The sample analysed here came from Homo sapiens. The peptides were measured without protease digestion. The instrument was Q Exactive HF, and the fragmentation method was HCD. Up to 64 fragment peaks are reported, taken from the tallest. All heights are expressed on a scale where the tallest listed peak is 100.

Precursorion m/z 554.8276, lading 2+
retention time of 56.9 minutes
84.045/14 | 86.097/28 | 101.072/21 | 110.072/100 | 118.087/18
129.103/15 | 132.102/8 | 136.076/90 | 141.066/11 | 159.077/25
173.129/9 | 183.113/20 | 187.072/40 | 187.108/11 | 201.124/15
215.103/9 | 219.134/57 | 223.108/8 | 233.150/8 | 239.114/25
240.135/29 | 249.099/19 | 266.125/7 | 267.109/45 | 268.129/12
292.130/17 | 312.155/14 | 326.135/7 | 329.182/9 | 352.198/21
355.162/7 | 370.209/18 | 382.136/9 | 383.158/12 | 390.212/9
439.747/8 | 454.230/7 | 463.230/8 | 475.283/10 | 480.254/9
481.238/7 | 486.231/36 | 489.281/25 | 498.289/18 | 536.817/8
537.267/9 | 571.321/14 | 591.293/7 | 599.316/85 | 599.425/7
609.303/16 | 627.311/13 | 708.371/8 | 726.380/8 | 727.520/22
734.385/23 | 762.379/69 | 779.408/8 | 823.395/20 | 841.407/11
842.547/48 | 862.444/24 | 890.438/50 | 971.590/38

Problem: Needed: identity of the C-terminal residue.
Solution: It is leucine or isoleucine (L/I).

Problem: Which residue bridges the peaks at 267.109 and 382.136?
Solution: The difference is 115.027, which corresponds to aspartate (D), residue mass 115.027.

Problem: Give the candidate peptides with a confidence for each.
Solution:
- HEDKIRVVL, 0.99

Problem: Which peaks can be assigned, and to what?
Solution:
132.10: y1
599.43: y5
727.52: y6
842.55: y7
971.59: y8
267.11: b2
382.14: b3
390.21: b6^2+
439.75: b7^2+
489.28: b8^2+
249.10: b2-H2O
239.11: a2
84.05: imm(E-H2O)
86.10: imm(L/I)
110.07: imm(H)